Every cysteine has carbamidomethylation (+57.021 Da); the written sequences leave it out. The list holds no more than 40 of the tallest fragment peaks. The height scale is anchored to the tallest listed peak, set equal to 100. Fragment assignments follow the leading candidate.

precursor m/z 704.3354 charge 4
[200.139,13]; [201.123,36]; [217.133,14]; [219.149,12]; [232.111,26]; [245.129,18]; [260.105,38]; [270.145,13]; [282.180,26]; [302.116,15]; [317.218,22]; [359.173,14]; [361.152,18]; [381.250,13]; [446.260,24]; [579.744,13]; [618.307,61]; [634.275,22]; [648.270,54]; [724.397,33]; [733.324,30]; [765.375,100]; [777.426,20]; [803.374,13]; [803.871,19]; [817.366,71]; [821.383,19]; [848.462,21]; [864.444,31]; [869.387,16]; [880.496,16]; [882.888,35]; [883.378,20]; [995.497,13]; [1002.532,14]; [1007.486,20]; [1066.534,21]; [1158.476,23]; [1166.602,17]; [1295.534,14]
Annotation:
317.218 → y3
446.260 → y4
579.744 → b9++
618.307 → y6
648.270 → b10++
733.324 → b12++
765.375 → y7
803.374 → y21+++
817.366 → b14++
864.444 → y8
882.888 → b15++
1158.476 → b9
1295.534 → b10
Candidates:
  DQYHLRDDDHIGPAMWVFGDEGLK: fairly confident
Mods: none
Formula: C125H180N34O39S
Mass error: +9.1 ppm
Explained intensity: 48%
Bonds covered: 11 of 23
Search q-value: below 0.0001
Protein match: Iron starvation induced protein (ISIP1, B7GA90)
Organism: Phaeodactylum tricornutum
Neutral mass: 2813.312 Da
Order not fixed by the main ion series: D1-Y3, H4-D9, I11-G12, P13-A14, G19-D20, G22-K24

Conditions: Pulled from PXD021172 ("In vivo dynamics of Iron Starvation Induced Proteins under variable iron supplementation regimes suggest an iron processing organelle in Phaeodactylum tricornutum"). Taxonomy: Phaeodactylum tricornutum. Experimental condition: material: cells. Enzyme used for proteolysis: trypsin. MS/MS acquired on Q Exactive Plus.